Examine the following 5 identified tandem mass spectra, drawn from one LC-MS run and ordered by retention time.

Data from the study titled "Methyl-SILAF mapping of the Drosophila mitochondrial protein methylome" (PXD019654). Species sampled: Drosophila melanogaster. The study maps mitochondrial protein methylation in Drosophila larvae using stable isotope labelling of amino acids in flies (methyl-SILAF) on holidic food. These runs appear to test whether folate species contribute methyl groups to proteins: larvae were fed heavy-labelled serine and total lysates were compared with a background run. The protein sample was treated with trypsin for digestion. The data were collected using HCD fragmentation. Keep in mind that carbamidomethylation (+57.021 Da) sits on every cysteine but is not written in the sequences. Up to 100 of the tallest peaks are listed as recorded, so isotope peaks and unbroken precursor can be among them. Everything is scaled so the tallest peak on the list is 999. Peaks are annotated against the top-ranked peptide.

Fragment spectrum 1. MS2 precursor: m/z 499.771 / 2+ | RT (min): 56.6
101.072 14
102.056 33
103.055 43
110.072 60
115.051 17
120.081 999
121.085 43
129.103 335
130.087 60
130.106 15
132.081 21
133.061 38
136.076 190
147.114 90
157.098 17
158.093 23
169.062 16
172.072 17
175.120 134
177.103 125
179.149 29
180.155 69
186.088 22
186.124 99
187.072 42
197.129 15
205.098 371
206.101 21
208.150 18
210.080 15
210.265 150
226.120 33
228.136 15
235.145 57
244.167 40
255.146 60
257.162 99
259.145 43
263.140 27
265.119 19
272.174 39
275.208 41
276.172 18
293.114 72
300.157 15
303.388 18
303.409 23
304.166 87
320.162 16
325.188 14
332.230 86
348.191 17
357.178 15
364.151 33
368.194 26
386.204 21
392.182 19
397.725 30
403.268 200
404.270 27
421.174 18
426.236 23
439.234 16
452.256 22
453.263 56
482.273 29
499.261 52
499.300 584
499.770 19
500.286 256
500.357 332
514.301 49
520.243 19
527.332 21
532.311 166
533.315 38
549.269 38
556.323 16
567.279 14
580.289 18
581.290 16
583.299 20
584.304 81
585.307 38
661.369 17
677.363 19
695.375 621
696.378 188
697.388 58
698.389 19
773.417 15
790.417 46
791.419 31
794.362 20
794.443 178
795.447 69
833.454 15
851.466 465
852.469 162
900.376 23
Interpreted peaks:
y1 +K 147.114
y2 +K 275.208
y3 +G 332.230
y4 +A 403.268
y5 +E 532.311
y6 +Y 695.375
y6(2+) 348.191
y7 +V 794.443
y7(2+) 397.725
y8 +G 851.466
y8(2+) 426.236
b2 +FG 205.098
b3 +V 304.166
y1-H2O 129.103
y1-NH3 130.087
y5-H2O 514.301
y6-H2O 677.363
y8-H2O 833.454
a2 177.103
a3 276.172
precursor(2+) 499.770
int(GV) 157.098
int(GK) 186.124
int(VY-CO) 235.145
int(AGK) 257.162
int(VY) 263.140
int(YE-CO) 265.119
int(YE) 293.114
int(GVY) 320.162
int(YEA) 364.151
int(EAGK) 386.204
int(VYE) 392.182
int(YEAG) 421.174
imm E 102.056
imm F 120.081
imm Y 136.076
imm F 13C 121.085
y1-H2O 13C 130.106
b2 13C 206.101
y4 13C 404.270
y5 13C 533.315
y6 13C 696.378
y7 13C 795.447
y8 13C 852.469
Candidates, best first:
1. FGVYEAGKK (99%)
Modifications: none; Explained intensity: 64%; Precursor neutral mass: 997.527 Da; Order not shown by the fragments: none

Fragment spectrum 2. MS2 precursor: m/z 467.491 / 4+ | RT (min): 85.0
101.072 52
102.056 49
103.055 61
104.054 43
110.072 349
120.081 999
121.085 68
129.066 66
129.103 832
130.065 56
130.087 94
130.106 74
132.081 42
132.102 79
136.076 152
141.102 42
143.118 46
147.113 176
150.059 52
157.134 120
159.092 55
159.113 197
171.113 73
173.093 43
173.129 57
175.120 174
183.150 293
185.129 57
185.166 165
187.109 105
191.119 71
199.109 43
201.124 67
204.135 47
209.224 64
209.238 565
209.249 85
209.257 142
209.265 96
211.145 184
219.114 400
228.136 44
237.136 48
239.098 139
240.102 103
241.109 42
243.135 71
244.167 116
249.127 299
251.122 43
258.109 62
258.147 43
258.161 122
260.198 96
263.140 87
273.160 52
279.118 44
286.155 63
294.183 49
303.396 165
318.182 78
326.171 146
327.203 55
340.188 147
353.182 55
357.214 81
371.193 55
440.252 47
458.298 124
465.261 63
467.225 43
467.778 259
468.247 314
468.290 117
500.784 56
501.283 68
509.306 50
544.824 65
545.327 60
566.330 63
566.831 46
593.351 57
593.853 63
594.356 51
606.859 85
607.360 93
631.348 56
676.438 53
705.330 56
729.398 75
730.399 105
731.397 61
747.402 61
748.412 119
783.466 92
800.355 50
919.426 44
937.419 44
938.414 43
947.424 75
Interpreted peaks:
y1 +L 132.102
y2 +K 260.198
y4 +PT 458.298
y7 +PLD 783.466
b8 947.424
b12(2+) 705.330
a2 249.127
a8 919.426
int(PLD) 326.171
int(PTK) 327.203
imm Q 101.072
imm E 102.056
imm H 110.072
imm F 120.081
imm F 13C 121.085
Candidates, best first:
1. FERDDGQVHPLDPTKL (90%)
Modifications: none; Explained intensity: 23%; Precursor neutral mass: 1865.935 Da; Order not shown by the fragments: F1-V8, P10-D12, P13-T14

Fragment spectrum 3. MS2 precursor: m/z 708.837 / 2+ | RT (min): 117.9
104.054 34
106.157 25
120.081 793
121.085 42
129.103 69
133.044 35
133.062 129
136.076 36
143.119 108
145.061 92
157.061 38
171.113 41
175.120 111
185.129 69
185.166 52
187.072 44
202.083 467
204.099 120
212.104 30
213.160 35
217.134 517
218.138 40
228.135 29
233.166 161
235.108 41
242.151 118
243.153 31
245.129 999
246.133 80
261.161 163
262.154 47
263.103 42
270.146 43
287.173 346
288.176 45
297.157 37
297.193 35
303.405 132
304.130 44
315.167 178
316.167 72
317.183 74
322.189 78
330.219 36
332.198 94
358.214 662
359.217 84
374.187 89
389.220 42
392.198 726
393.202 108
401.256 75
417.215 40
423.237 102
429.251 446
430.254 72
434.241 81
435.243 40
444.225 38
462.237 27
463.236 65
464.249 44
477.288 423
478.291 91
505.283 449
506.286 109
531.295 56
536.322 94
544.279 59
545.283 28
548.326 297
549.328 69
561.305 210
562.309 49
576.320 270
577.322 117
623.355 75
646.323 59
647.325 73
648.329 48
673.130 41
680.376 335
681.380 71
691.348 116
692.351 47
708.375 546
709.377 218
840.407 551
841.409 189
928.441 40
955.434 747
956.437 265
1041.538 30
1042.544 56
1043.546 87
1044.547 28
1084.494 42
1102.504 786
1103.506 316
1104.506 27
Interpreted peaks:
y1 +R 175.120
y2 +F 322.189
y3 +T 423.237
y4 +L 536.322
y5 +S 623.355
y6 +G 680.376
y7 +C 840.407
y8 +D 955.434
y9 +F 1102.504
b2 +SG 145.061
b3 +G 202.083
b4 +L 315.167
b5 +F 462.237
y9-H2O 1084.494
b4-H2O 297.157
b5-H2O 444.225
a4 287.173
a5 434.241
int(GGL) 228.135
imm F 120.081
imm C(cam) 133.044
imm F 13C 121.085
a4 13C 288.176
b4 13C 316.167
a5 13C 435.243
y6 13C 681.380
y7 13C 841.409
y8 13C 956.437
y9 13C 1103.506
y9 13C2 1104.506
Candidates, best first:
1. SGGLFDCGSLTFR (99%)
Modifications: only the fixed ones; Explained intensity: 39%; Precursor neutral mass: 1415.659 Da; Order not shown by the fragments: S1-G2

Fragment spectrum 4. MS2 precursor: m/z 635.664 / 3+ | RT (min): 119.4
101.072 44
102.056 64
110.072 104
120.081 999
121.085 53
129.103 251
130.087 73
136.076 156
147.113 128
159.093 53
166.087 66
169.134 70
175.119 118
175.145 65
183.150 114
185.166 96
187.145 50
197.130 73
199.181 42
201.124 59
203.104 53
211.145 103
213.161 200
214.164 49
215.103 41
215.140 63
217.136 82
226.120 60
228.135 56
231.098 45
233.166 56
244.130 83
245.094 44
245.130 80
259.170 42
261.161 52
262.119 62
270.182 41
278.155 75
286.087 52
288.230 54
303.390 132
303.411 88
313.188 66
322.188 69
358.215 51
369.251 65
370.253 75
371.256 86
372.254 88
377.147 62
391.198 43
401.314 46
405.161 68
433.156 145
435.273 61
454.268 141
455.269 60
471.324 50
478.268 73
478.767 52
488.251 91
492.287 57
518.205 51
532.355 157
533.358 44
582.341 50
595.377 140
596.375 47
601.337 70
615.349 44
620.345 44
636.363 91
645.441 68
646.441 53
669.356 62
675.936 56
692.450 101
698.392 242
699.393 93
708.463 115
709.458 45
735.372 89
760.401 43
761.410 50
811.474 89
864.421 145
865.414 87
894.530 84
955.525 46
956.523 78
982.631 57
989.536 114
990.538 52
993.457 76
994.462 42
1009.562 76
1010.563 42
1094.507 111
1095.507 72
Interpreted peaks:
y1 +K 147.113
y2 +M 278.155
y4 +TL 492.287
y5 +Q 620.345
y6 +D 735.372
y7 +E 864.421
y8 +E 993.457
y9 +T 1094.507
b2 +KD 244.130
b4 +PI 454.268
b6 +PF 698.392
b7 +L 811.474
y1-H2O 129.103
y1-NH3 130.087
b2-H2O 226.120
a3 313.188
int(IPF) 358.215
int(PIPF) 455.269
imm Q 101.072
imm E 102.056
imm F 120.081
imm F 13C 121.085
b6 13C 699.393
y8 13C 994.462
y9 13C 1095.507
Candidates, best first:
1. KDPIPFLTEEDQTLMK (99%)
Modifications: none; Explained intensity: 37%; Precursor neutral mass: 1903.970 Da; Order not shown by the fragments: K1-D2, P3-I4, P5-F6, T13-L14

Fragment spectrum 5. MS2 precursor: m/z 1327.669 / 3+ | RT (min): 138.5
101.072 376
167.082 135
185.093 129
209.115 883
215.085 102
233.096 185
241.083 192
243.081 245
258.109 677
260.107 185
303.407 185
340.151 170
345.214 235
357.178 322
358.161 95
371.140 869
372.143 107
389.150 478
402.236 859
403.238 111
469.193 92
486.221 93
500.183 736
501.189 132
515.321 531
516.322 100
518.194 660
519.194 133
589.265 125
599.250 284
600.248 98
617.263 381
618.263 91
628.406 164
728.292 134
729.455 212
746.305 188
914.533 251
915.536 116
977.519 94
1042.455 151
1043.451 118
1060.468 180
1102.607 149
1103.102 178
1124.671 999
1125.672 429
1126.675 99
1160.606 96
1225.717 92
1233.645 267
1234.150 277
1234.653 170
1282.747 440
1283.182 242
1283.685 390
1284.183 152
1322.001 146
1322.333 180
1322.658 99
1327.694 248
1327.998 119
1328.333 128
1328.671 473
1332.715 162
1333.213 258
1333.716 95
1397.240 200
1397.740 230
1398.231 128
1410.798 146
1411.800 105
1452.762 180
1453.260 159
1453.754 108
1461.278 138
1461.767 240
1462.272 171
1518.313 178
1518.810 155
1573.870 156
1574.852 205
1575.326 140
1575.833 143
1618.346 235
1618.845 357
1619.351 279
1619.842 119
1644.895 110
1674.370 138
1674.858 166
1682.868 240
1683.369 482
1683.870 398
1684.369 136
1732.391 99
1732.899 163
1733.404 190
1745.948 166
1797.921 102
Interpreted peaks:
y3 +PTK 345.214
y4 +G 402.236
y5 +L 515.321
y6 +I 628.406
y7 +T 729.455
y9 +GQ 914.533
y11 +PL 1124.671
y12 +T 1225.717
y13 +G 1282.747
y14 +Q 1410.798
y15 +Y 1573.870
y16 +A 1644.895
y17 +T 1745.948
y19(2+) +HA 977.519
y21(2+) +HL 1102.607
y23(2+) +FD 1233.645
y24(2+) +V 1283.182
y25(2+) +V 1332.715
y26(2+) +E 1397.240
y27(2+) +Q 1461.278
y30(2+) +SNL 1618.346
y31(2+) +E 1682.868
y32(2+) +V 1732.391
b3 +EMQ 389.150
b4 +E 518.194
b5 +V 617.263
b6 +E 746.305
b9 +SNL 1060.468
y27-NH3(2+) 1452.762
b2-H2O 243.081
b3-H2O 371.140
b4-H2O 500.183
b5-H2O 599.250
b6-H2O 728.292
b9-H2O 1042.455
a2 233.096
a5 589.265
precursor-NH3(3+) 1322.001
int(QE) 258.109
int(MQ) 260.107
int(EVE-H2O) 340.151
int(QEV) 357.178
int(EVE) 358.161
int(QEVE) 486.221
imm Q 101.072
b3-H2O 13C 372.143
y4 13C 403.238
b4-H2O 13C 501.189
y5 13C 516.322
b4 13C 519.194
b5-H2O 13C 600.248
b5 13C 618.263
y9 13C 915.536
b9-H2O 13C 1043.451
y21(2+) 13C 1103.102
y11 13C 1125.672
y11 13C2 1126.675
y23(2+) 13C 1234.150
y23(2+) 13C2 1234.653
y24(2+) 13C 1283.685
y24(2+) 13C2 1284.183
precursor-NH3(3+) 13C 1322.333
precursor-NH3(3+) 13C2 1322.658
y25(2+) 13C 1333.213
y25(2+) 13C2 1333.716
y26(2+) 13C 1397.740
y26(2+) 13C2 1398.231
y14 13C 1411.800
y27-NH3(2+) 13C 1453.260
y27-NH3(2+) 13C2 1453.754
y30(2+) 13C 1618.845
y30(2+) 13C2 1619.351
y30(2+) 13C3 1619.842
y31(2+) 13C 1683.369
y31(2+) 13C2 1683.870
y31(2+) 13C3 1684.369
y32(2+) 13C 1732.899
y32(2+) 13C2 1733.404
Candidates, best first:
1. EMQEVESNLQEVVFDHLHATAYQGTPLGQTILGPTK (99%)
Modifications: none; Explained intensity: 81%; Precursor neutral mass: 3979.985 Da; Order not shown by the fragments: E1-Q3, S7-L9, F14-D15, H16-L17, H18-A19, P26-L27, G28-Q29, P34-K36